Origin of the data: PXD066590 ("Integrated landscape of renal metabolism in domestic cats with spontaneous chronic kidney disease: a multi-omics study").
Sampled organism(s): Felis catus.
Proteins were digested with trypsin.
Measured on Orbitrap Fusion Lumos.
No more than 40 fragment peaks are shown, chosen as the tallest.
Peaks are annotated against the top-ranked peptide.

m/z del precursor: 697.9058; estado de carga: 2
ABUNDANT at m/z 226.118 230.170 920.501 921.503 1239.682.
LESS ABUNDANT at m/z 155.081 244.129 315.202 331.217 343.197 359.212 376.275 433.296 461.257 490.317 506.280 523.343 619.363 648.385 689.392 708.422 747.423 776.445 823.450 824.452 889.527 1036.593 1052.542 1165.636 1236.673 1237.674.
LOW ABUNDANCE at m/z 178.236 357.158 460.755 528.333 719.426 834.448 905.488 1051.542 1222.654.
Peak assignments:
230.170  cleaved tag
331.217  a1
359.212  b1
376.275  y1
433.296  y2
506.280  b2
619.363  b3
648.385  y4
689.392  parent-17^2+
719.426  a4
747.423  b4
776.445  y5
834.448  b5
889.527  y6
1036.593  y7
Likeliest peptide: [+229.1629]-EFLQSQGK[+229.1629], probability 99%
Precursor mass error: -0.0 ppm
Explained intensity: 35%
Cleavages seen: 7 of 7
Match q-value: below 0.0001
Precursor neutral mass: 1393.797 Da